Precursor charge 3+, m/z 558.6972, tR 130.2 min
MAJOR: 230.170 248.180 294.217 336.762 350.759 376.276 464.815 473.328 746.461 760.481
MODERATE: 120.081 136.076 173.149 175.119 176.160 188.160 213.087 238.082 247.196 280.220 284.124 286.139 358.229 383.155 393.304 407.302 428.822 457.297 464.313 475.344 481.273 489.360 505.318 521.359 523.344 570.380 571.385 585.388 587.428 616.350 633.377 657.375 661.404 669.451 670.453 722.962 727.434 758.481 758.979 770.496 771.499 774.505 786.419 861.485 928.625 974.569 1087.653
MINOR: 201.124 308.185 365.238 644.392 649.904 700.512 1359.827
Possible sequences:
#1 (+229.16)-K(+229.16)IIDIQEK(+229.16) [0.60]
#2 (+229.16)-K(+229.16)LIDIQEK(+229.16) [0.35]
The sequence fits with Ile and with Leu.
Explained peaks for the first candidate: y1 at 376.276; y2 at 505.318; y3 at 633.377; y4 at 746.461; y5 at 861.485; y6 at 974.569; y7 at 1087.653; b1 at 587.428; b1 2+ at 294.217; b2 at 700.512; b2 2+ at 350.759; b3 2+ at 407.302; b4 at 928.625; b4 2+ at 464.815; b5 2+ at 521.359; b6 2+ at 585.388; b7 2+ at 649.904; y3-NH3 at 616.350; y3-H2O 2+ at 308.185; cleaved tag at 230.170

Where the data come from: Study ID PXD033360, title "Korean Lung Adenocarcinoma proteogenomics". The origin of the sample is Homo sapiens. Sample details: material: lung tissue; clinical group: never-smoker lung adenocarcinoma without EGFR or ALK alteration; extract: tryptic peptides, high-pH reversed-phase fraction, global proteome; fraction: 18. Cleavage enzyme: trypsin. MS instrument: Q Exactive | fragmentation: HCD.